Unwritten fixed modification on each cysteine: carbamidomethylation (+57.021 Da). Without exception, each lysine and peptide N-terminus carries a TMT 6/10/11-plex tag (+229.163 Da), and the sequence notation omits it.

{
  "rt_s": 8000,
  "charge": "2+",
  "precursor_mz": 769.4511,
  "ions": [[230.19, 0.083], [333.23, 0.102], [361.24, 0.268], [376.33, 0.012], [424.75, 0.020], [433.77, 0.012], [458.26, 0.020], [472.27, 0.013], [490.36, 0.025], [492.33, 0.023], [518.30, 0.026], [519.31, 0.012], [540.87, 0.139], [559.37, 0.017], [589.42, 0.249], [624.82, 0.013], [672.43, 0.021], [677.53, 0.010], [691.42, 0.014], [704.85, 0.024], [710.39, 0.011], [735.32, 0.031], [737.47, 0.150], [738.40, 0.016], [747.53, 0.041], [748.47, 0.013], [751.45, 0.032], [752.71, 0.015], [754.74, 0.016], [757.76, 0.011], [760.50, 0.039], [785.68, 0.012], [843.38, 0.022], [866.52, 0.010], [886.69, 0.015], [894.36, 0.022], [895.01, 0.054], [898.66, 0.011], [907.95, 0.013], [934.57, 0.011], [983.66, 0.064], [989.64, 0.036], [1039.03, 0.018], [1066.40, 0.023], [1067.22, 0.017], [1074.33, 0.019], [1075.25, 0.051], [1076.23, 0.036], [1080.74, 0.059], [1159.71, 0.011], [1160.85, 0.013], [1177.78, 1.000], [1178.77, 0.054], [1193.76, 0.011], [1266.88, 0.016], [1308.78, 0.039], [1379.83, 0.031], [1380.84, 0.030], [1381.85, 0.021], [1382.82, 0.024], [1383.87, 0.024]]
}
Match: MPPPTILSTVPR (0.99)
Modified residues: only the fixed ones | Molecular formula: C67[13C]4H121N16[15N]O18S | Precursor mass error: -1.6 ppm | Intensity explained: 63% | Protein match: INO80 complex subunit E (INO80E, Q8NBZ0) | Organism: Homo sapiens | Neutral mass: 1536.888 Da
Peak assignments: [(333.23, "a1"), (361.24, "b1"), (492.33, "y9 2+"), (540.87, "y10 2+"), (589.42, "y11 2+"), (672.43, "y6"), (735.32, "b5-H2O"), (760.50, "precursor-H2O 2+"), (983.66, "y9"), (1080.74, "y10"), (1177.78, "y11"), (1178.77, "y11 M+1")]

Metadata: The sample is from Homo sapiens. Recorded for this sample: run type: fraction series; strain: Jurkat; material: cells; health: T-cell acute lymphoblastic leukemia cell line; time: 4 hours; tmt channels: vehicle (DMSO) x3, ALV1 1 µM, ALV2 1 µM; fraction: 11. The proteins were cleaved with trypsin. Instrument: Orbitrap Fusion Lumos, CID. Low-resolution MS/MS; allow 0.5 m/z on fragment masses.